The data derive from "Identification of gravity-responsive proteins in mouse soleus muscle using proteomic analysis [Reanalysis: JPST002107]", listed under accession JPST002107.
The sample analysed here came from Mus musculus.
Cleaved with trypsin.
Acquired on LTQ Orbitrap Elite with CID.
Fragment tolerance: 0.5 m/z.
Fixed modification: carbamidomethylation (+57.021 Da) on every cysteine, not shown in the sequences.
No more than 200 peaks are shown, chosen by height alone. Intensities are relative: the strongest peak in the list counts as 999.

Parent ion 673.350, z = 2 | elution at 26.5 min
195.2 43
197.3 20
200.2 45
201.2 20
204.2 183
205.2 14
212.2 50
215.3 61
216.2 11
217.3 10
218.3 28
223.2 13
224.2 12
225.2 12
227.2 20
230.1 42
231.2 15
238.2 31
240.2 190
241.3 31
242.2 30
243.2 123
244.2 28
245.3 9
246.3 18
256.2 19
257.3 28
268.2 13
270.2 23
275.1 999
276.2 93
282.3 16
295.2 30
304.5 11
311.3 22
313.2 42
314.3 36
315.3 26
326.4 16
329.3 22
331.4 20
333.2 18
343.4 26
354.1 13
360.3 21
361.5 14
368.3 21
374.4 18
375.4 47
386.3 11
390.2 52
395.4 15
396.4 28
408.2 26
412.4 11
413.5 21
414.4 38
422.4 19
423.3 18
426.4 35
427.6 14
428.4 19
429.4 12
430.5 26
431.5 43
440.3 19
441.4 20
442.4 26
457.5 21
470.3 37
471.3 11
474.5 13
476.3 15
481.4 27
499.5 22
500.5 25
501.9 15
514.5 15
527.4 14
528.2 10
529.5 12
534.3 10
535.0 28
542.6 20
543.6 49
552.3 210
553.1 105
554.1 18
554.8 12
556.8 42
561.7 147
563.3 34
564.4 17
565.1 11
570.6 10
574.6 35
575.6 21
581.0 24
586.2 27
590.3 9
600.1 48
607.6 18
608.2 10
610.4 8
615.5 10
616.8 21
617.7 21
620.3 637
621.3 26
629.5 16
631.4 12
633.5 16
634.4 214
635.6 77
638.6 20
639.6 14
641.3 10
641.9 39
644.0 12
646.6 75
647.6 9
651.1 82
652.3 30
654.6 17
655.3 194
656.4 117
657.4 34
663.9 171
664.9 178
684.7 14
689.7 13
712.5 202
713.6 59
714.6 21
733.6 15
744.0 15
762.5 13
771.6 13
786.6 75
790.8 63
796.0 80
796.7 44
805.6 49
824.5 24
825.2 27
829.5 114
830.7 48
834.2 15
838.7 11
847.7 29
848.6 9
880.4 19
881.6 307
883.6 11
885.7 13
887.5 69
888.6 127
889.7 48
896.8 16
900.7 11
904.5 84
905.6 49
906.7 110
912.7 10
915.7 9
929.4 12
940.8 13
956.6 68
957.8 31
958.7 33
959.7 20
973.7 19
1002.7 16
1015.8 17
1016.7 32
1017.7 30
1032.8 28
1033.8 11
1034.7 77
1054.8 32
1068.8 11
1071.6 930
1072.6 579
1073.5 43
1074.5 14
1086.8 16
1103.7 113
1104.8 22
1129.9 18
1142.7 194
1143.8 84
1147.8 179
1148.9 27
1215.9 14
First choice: no peptide assigned
Measured neutral mass: 1344.685 Da